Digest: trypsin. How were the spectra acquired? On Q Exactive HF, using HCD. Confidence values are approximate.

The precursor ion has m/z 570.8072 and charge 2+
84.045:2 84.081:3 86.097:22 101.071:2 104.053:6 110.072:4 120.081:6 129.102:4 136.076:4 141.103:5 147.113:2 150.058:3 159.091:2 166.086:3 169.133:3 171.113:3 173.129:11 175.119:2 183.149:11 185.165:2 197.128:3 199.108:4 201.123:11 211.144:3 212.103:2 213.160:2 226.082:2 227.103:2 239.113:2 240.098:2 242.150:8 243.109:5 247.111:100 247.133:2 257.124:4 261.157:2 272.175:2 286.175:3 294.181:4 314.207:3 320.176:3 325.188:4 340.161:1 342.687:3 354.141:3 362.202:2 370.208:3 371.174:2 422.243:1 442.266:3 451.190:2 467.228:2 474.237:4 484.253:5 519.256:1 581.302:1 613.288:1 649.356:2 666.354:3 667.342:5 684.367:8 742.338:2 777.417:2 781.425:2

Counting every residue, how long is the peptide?
The peptide is 10 residues long.

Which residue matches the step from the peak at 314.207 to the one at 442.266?
The match is glutamine (Q): gap 128.059, residue mass 128.059.

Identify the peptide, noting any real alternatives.
TVLQQNPIPM (0.99)

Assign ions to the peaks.
immonium Q-NH3 (84.045), immonium L/I (86.097), immonium Q (101.071), immonium M (104.053), y1+ (150.058), a2+ (173.129), int PI-CO (183.149), int VL-CO (185.165), b2+ (201.123), int PI (211.144), int NP (212.103), int VL (213.160), int LQ (242.150), int QN (243.109), y2+ (247.111), int QQ (257.124), b3+ (314.207), int NPI (325.188), int QNP (340.161), int LQQ (370.208), int NPIP (422.243), b4+ (442.266), int LQQN (484.253), b6-H2O+ (666.354), b6-NH3+ (667.342), b6+ (684.367), b7+ (781.425)

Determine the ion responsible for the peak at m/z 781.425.
m/z 781.425 is labelled b7+, which refers to the first 7 residues (TVLQQNP), charge 1+.

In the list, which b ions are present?
b2, b3, b4, b6 and b7.

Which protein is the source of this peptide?
Rod cGMP-specific 3',5'-cyclic phosphodiesterase subunit alpha (PDE6A, P11541, Bos taurus), residues 751 to 760; number of other genes with the same peptide: 1.

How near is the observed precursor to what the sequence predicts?
The calculated m/z equals 570.8077; accordingly, the error equals -0.9 ppm.